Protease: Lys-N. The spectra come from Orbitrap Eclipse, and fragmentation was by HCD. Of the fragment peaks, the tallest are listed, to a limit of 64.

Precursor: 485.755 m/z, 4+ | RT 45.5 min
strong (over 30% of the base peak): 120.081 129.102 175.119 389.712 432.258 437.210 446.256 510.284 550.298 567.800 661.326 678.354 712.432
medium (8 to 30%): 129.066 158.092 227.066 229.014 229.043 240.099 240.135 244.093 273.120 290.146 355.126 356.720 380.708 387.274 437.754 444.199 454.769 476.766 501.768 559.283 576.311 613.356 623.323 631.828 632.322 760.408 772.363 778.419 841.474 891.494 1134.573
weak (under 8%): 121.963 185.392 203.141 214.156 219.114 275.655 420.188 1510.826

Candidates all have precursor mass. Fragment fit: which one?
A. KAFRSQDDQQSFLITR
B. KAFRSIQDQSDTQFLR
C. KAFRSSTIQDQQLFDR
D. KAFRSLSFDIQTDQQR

Chosen: C (KAFRSSTIQDQQLFDR). Matched b and y fragment ions: 2 for A, 1 for B, 16 for C and 1 for D.

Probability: 0.99
Peak assignments: 120.081 is immonium F | 158.092 is y1-NH3 | 175.119 is y1 | 219.114 is y3^2 | 244.093 is internal QD | 273.120 is y2-NH3 | 275.655 is y4^2 | 290.146 is y2 | 380.708 is b7-H2O^2 | 389.712 is b7^2 | 420.188 is y3-NH3 | 437.210 is y3 | 446.256 is b8^2 | 501.768 is b9-NH3^2 | 510.284 is b9^2 | 550.298 is y4 | 559.283 is b10-NH3^2 | 567.800 is b10^2 | 623.323 is b11-NH3^2 | 631.828 is b11^2 | 632.322 is y10^2 | 661.326 is y5-NH3 | 678.354 is y5 | 760.408 is b7-H2O | 778.419 is b7 | 891.494 is b8 | 1134.573 is b10